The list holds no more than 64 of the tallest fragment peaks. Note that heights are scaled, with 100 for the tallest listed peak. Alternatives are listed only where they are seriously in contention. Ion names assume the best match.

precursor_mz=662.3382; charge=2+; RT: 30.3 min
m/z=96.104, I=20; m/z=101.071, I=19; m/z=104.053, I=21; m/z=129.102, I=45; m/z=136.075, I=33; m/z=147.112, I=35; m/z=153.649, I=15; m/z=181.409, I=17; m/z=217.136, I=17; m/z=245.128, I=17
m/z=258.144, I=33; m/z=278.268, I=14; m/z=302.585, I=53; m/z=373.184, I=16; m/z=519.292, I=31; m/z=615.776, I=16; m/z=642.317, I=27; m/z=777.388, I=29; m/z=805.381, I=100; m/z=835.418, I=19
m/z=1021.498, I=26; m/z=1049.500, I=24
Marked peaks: {"147.112": "y1 +K", "519.292": "y4 +PFQ", "642.317": "b6", "805.381": "b7 +Y", "1049.500": "b9 +PF", "129.102": "y1-H2O", "258.144": "y2-NH3", "777.388": "a7", "1021.498": "a9", "245.128": "PF internal", "373.184": "PFQ internal", "101.071": "imm(Q)", "136.075": "imm(Y)"}
Call: RLEDAGYPFQK (90%)
Molecular formula: C60H90N16O18
Calculated mass: 1322.6619 Da
Mass error: -0.0 ppm
Matched intensity: 69%
Backbone bonds with an ion: 4 of 10
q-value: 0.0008
Species: Aspergillus brasiliensis
Order taken from the database: R1-G6, P8-F9

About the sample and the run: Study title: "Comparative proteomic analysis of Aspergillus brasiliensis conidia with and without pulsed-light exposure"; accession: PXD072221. This one is from Aspergillus brasiliensis CBS 101740. Enzyme used for proteolysis: trypsin. Mass spectrometer: Q Exactive HF.